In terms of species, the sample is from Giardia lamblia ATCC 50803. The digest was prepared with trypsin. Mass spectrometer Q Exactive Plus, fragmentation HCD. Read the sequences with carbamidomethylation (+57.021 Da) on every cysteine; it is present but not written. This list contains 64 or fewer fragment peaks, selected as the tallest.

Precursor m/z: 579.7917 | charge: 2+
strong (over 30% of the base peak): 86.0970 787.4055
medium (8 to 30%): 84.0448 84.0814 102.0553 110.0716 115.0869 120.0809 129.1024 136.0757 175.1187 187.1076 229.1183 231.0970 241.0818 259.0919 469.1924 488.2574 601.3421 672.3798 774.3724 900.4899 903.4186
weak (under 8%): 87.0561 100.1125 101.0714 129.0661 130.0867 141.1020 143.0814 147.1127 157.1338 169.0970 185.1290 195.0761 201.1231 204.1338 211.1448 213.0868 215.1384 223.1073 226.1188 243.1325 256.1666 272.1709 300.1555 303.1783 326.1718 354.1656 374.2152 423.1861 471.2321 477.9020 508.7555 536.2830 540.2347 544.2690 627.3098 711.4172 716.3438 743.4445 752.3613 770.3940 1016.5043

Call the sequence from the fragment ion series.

The uncharged mass of the precursor at m/z 579.7917 (2+) is 1157.569 Da.

y ladder from the C-terminus, baseline water + proton = 19.018:
y1 175.1187: +156.1009 = R
y2 303.1783: +128.0596 = Q
y3 374.2152: +71.0369 = A
y4 488.2574: +114.0422 = N
y5 601.3421: +113.0847 = L/I
y6 672.3798: +71.0377 = A
y7 787.4055: +115.0257 = D
y8 900.4899: +113.0844 = L/I
Interval from the last y ion to the full peptide (MH+): 258.09 = maybe E + E

Partial sequence: {258.09}LDALNAQR. Leu and Ile weigh the same, so both are written L.

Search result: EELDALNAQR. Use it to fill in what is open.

EE weighs 258.085, for the gap of 258.09.
Peptide mass: 1157.568 Da (calculated).

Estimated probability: 0.99
Assigned peaks:
imm(L/I) 86.10
y7 787.41
y4 488.26
y6 672.38
y5 601.34
b2 259.09
a2 231.10
y8 900.49
y1 175.12
b4-H2O 469.19
a1 102.06
b2-H2O 241.08
internal LD 229.12
imm(E-H2O) 84.04
b3-H2O 354.17
y3 374.22
internal LD-CO 201.12
internal AL-CO 157.13
internal LDA 300.16
imm(Q) 101.07
y2 303.18
internal EL-CO 215.14
y4-NH3 471.23
internal EL 243.13
imm(N) 87.06
b5-H2O 540.23
internal AL 185.13